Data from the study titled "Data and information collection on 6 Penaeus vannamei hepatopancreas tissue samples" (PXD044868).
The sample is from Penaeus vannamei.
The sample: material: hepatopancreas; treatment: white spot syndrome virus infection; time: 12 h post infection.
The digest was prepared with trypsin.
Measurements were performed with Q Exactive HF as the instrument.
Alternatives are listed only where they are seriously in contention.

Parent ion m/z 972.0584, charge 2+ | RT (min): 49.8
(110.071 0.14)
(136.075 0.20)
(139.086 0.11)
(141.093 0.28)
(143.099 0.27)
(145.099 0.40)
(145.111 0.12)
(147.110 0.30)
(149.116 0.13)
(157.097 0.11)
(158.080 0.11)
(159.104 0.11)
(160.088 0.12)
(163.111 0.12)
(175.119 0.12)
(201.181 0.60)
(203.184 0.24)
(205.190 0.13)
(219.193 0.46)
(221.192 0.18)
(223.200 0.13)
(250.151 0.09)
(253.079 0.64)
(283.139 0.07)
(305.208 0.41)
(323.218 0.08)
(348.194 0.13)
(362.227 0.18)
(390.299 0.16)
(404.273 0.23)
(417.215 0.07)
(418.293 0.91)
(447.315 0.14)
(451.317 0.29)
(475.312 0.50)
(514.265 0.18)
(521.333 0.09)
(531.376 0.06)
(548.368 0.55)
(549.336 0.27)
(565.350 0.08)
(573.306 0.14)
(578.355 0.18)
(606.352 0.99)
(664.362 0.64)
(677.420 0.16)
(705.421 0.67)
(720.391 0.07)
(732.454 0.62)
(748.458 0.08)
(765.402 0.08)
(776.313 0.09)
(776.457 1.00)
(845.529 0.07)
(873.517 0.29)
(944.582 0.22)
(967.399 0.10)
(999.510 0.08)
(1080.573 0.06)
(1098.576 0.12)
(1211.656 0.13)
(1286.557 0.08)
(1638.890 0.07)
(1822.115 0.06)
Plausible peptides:
  [iTRAQ8plex]-IMN[Deamidated]TFSVIPSPK[iTRAQ8plex] [99%]
Modified residues: an iTRAQ 8-plex tag on the N-terminus, deamidation on N3 and an iTRAQ 8-plex tag on K12; Elemental formula: C75[13C]14H147N19[15N]2O24S; Mass error: -1.9 ppm; Backbone bonds with an ion: 9 of 11
Peaks accounted for: a(1) = 390.299; b(1) = 418.293; y(1) = 451.317; a(2) = 521.333; y(2) = 548.368; b(2) = 549.336; b(3) = 664.362; y(4) = 732.454; b(4) = 765.402; y(5) = 845.529; b(6) = 999.510; b(7)-H2O = 1080.573; b(7) = 1098.576; b(8) = 1211.656